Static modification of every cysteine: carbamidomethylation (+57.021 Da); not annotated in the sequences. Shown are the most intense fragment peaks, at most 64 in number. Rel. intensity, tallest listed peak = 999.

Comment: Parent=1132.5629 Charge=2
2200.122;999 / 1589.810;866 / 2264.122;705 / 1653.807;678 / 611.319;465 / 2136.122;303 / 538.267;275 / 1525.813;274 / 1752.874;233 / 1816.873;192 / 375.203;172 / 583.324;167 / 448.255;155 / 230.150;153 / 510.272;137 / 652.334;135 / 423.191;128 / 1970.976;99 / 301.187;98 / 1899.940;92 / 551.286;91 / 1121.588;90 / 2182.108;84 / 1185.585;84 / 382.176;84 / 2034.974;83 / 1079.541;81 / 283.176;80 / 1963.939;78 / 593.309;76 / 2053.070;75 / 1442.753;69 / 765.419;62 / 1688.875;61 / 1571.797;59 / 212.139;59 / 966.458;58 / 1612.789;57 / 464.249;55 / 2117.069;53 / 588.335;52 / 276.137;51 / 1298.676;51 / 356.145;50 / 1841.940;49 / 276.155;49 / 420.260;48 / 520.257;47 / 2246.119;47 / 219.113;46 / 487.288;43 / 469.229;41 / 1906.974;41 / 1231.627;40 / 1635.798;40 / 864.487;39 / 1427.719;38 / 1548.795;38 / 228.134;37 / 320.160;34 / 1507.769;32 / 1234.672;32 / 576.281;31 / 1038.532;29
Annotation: y14-CH4SO (1589.810); prec (2264.122); y14 (1653.807); b5 (611.319); y15-CH4SO (1752.874); y15 (1816.873); a5 (583.324); b4 (448.255); b2 (230.150); internal-KAFY (510.272); y5 (652.334); y3 (423.191); b17-H2O (1970.976); b3 (301.187); y16-CH4SO (1899.940); y4 (551.286); y10-CH4SO (1121.588); y10 (1185.585); internal-AFY (382.176); y17 (2034.974); b9 (1079.541); b3-H2O (283.176); y16 (1963.939); b5-H2O (593.309); b18-CH4SO (2053.070); y6 (765.419); b2-H2O (212.139); b8 (966.458); b14 (1612.789); b18 (2117.069); y5-CH4SO (588.335); y11 (1298.676); internal-PEE (356.145); b16 (1841.940); y2 (276.155); a4 (420.260); y4-CH4SO (487.288); internal-PEEI (469.229); y14-H2O (1635.798); y7 (864.487); y12 (1427.719); b14-CH4SO (1548.795); y11-CH4SO (1234.672)
Best candidate: TKAFYPEEISSM[+15.9949]VLTKM[+15.9949]KE
How sure: 0.99
Other contenders: none close
PTMs: oxidation on M12 and oxidation on M17
Monoisotopic mass: 2263.1116 Da
Precursor mass error: -0.2 ppm
Explained intensity: 68%
Bonds covered: 14 of 18
Residues whose order the peaks leave open: T1-K2, P6-E7, S10-M12

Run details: Species sampled: Homo sapiens. Sample details: strain: HEK 293T cells (expression host); material: purified recombinant Sgk3 protein; extract: GluC digest. Digestion protease: Glu-C. Measurements were performed with Q Exactive as the instrument. Charge deconvolution was applied to those fragments whose charge was readable.